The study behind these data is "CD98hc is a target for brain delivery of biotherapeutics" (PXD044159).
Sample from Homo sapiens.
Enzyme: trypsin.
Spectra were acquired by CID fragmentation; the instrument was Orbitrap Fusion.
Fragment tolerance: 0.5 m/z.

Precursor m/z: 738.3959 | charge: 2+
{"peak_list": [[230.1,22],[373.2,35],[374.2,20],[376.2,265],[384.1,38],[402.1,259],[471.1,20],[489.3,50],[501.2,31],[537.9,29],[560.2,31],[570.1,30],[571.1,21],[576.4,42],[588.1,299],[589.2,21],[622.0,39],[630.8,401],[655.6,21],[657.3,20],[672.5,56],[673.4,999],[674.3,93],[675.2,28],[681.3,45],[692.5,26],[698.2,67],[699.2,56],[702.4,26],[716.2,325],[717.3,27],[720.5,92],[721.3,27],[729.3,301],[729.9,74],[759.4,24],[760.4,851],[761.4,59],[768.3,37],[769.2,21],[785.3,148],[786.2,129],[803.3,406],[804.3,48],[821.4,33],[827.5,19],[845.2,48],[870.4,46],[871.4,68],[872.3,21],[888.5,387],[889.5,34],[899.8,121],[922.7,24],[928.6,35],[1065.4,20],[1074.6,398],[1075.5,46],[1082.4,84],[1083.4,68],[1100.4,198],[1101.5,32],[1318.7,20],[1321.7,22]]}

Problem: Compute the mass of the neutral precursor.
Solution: 1474.777 Da; that is (m/z − 1.00728) times 2.

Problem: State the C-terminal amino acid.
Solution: Lysine, written K.

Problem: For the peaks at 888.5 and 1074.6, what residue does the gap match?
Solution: Subtraction gives 186.1, which matches the residue mass of tryptophan (W) (186.1).

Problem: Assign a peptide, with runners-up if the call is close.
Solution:
  NTWWQSPSIK[+229.1629] (0.99)

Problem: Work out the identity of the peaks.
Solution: 376.2 y1, 489.3 y2, 576.4 y3, 673.4 y4, 760.4 y5, 888.5 y6, 1074.6 y7, 537.9 y7^2+, 630.8 y8^2+, 681.3 y9^2+, 402.1 b3, 588.1 b4, 716.2 b5, 803.3 b6, 1100.4 b9, 870.4 y6-H2O, 871.4 y6-NH3, 384.1 b3-H2O, 570.1 b4-H2O, 698.2 b5-H2O, 785.3 b6-H2O, 1082.4 b9-H2O, 560.2 a4, 729.3 precursor-H2O^2+, 589.2 b4 M+1, 674.3 y4 M+1, 717.3 b5 M+1, 761.4 y5 M+1, 804.3 b6 M+1, 872.3 y6-NH3 M+1, 889.5 y6 M+1, 1075.5 y7 M+1, 1101.5 b9 M+1

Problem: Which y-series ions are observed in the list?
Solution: y1, y2, y3, y4, y5, y6, y7, y8 and y9.

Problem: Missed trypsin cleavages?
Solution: None were missed.